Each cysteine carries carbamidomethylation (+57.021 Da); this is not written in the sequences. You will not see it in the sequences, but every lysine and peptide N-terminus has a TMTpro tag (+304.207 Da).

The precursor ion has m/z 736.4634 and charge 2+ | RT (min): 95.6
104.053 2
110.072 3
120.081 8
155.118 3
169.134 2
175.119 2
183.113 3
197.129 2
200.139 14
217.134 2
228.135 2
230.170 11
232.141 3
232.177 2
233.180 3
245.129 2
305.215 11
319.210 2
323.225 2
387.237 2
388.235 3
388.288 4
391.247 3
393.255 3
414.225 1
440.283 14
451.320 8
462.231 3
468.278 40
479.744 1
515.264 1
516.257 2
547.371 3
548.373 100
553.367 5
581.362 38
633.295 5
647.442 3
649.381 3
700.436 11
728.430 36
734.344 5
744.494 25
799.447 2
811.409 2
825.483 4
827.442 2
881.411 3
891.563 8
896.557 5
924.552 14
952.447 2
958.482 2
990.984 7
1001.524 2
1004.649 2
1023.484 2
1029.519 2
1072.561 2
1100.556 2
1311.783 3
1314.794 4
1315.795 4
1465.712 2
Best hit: YLFPVPK
Assignment confidence: high
PTMs: only the fixed ones; Formula: C61[13C]14H116N10[15N]4O15; Precursor error: +1.8 ppm; Matched intensity: 72%; Residues the ladder does not order: none
Peaks accounted for: immonium F 120.081, internal PV-CO 169.134, internal PV 197.129, internal FP-CO 217.134, internal FP 245.129, whole tag 305.215, a(1)+ 440.283, y(1)+ 451.320, b(1)+ 468.278, y(2)+ 548.373, a(2)+ 553.367, b(2)+ 581.362, y(3)+ 647.442, a(3)+ 700.436, b(3)+ 728.430, y(4)+ 744.494, b(4)+ 825.483, y(5)+ 891.563, a(5)+ 896.557, b(5)+ 924.552, y(6)+ 1004.649

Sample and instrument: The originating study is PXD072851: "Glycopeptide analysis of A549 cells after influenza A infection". Experimental condition: organism: Homo sapiens; influenza A virus; strain: A549; material: cells; fraction: F13. Proteins were digested with trypsin. Fragmented by HCD.